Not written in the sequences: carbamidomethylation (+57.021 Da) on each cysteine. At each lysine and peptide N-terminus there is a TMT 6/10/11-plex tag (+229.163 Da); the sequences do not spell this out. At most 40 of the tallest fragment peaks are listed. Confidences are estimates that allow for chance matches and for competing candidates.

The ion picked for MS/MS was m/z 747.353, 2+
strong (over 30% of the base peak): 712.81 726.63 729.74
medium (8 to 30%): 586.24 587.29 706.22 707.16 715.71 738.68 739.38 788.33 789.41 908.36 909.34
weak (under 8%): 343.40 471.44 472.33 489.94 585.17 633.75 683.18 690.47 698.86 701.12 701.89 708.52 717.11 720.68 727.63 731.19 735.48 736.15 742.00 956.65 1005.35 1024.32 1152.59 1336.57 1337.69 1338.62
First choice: LQDSDSENNSR
Confidence: confident
Formula: C55[13C]4H97N18[15N]O26; Share of listed intensity explained: 14%; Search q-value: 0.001; Protein's organism: Rattus norvegicus; Peptide ends: one end was not made by the enzyme
Fragment assignments:
b2: 471.44
b3: 586.24
y6: 706.22
b5: 788.33
y8: 908.36
y9-H2O: 1005.35

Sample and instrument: Material from Rattus norvegicus was analysed. Recorded for this sample: strain: Han Wistar (RjHan:WI); time: 12 weeks on diet; diet: CDAA and CSAA animals mixed in one TMT plex. The protease here was trypsin. Mass spectrometer: Orbitrap Fusion Lumos. Fragmentation method: CID. Fragment tolerance: 0.5 m/z.